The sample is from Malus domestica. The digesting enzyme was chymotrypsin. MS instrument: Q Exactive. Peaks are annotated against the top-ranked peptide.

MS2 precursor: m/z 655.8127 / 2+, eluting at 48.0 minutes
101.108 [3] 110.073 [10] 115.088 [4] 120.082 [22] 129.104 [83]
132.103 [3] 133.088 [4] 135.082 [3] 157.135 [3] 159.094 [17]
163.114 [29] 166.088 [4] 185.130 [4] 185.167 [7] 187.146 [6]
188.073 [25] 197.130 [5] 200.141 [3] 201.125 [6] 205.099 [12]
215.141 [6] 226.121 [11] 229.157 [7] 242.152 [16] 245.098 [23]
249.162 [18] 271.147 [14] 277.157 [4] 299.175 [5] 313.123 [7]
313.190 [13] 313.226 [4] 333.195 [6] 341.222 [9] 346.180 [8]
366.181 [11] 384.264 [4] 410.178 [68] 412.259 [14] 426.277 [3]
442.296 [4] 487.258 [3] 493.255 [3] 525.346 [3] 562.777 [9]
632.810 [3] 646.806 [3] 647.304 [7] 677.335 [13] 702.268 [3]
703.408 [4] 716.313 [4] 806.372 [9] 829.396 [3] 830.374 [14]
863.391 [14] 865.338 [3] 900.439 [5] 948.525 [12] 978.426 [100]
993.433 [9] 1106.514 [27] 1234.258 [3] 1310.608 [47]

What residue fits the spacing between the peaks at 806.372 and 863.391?
Measured gap 57.019 versus residue mass 57.021: a match to glycine (G).

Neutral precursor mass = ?
The calculation (m/z − 1.00728) × 2 returns 1309.611 Da.

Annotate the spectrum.
  205.099 y1
  333.195 y2
  277.157 b2
  677.335 b5
  806.372 b6
  863.391 b7
  978.426 b8
  1106.514 b9
  249.162 a2
  646.806 precursor-H2O++
  647.304 precursor-NH3++
  1310.608 precursor
  101.108 immonium K
  159.094 immonium W

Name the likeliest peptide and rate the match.
LYERDEGDKW [confident, 99%]

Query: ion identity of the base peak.
Peak m/z 978.426 -> b8: the first 8 residues (LYERDEGD), charge 1+.

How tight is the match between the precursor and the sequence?
Calculated m/z: 655.8042; error: +12.9 ppm.

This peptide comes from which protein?
Glutathione S-transferase class-mu 26 kDa isozyme (P08515, Schistosoma japonicum), residues 32 to 41.

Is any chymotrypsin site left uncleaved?
The count is 2, after L1 and Y2.